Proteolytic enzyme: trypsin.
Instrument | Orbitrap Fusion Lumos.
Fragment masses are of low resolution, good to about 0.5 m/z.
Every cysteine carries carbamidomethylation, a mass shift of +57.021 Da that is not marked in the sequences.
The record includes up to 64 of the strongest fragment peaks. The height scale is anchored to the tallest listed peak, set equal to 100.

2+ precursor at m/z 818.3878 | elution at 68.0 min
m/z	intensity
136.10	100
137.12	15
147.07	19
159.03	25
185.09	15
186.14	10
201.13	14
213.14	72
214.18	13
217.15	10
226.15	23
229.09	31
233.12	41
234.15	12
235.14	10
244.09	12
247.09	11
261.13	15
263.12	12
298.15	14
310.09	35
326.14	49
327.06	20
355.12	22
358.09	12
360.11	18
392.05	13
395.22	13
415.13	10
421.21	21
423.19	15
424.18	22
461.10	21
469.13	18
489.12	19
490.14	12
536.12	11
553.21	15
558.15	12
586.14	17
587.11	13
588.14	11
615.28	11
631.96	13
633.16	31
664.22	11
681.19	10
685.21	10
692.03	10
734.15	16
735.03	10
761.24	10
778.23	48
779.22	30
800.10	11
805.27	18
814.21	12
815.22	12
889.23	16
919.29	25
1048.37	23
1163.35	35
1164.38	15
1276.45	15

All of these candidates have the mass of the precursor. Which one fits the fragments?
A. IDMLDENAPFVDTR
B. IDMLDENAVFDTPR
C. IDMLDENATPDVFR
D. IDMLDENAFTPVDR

C = IDMLDENATPDVFR. Tally of matched b and y ions: 10 for A, 9 for B, 12 for C and 10 for D.

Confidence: almost certain, 99%
Identified fragments:
y3 421.21
y4 536.12
y5 633.16
y6 734.15
y7 805.27
y8 919.29
y9 1048.37
y10 1163.35
y11 1276.45
b2 229.09
b3 360.11
y5-H2O 615.28
b7-NH3 814.21
a2 201.13
y10 13C 1164.38